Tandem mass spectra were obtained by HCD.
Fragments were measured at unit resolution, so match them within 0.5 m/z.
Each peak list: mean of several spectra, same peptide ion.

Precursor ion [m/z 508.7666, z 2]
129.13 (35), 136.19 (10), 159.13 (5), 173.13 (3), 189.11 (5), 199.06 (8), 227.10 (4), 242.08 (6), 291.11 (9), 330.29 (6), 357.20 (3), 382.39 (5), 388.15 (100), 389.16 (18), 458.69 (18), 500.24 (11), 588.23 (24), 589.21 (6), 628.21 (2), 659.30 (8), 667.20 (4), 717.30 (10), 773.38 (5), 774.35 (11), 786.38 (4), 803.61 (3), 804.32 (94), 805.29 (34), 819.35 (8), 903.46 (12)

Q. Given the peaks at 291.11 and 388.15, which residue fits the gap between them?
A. The residue matching the gap of 97.04 is proline (P), residue mass 97.05.

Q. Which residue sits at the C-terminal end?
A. Lysine, K.

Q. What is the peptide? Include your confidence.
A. IVSEAEPSGK [0.99]

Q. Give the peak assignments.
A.
129.13 y1-H2O
291.11 y3
388.15 y4
389.16 y4 isotope
588.23 y6
589.21 y6 isotope
717.30 y7
786.38 y8-H2O
804.32 y8
805.29 y8 isotope
903.46 y9

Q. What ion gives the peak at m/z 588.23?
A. m/z: 588.23 | Ion: y6 | Description: the last 6 residues (AEPSGK), charge 1+

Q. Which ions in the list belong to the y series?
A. y3, y4, y6, y7, y8 and y9.

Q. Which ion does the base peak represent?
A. What appears at m/z 388.15 is y4, namely the last 4 residues (PSGK), charge 1+.